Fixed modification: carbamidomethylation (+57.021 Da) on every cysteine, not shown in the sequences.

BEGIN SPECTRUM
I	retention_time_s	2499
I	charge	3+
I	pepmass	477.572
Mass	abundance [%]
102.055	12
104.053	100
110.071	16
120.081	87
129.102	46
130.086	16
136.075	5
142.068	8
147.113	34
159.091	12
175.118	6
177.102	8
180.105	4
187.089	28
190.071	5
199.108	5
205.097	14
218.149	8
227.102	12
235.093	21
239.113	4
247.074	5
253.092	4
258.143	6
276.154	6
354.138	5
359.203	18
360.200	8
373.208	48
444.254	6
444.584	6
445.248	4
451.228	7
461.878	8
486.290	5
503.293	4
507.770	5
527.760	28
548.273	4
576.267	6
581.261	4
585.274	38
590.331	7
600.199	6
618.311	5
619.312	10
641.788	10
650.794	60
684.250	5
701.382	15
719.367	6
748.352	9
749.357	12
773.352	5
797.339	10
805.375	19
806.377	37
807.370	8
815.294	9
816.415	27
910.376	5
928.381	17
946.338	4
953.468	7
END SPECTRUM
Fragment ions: 102.055 = a1, 159.091 = W immonium, 175.118 = y1, 180.105 = y3^2, 359.203 = y3, 451.228 = y8^2, 507.770 = y9^2, 773.352 = y7
Rank 1: ETWLKNQGDPSR
Chance of being right: 90%
Close rivals: n/a
Modified residues: none | Elemental formula: C61H95N19O21 | Monoisotopic mass: 1429.6950 Da | Intensity explained: 7%
Apparently also in the isolation window: MMDTHDTNLPEK [z=3] - 147.113 = y1, 276.154 = y2, 373.208 = y3, 486.290 = y4, 701.382 = y6, 946.338 = b8, 953.468 = y8

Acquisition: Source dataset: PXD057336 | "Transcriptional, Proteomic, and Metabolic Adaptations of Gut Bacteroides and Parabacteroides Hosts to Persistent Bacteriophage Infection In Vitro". Proteins were proteolysed with trypsin. Fragment spectra were generated by HCD and measured on Orbitrap Exploris 480.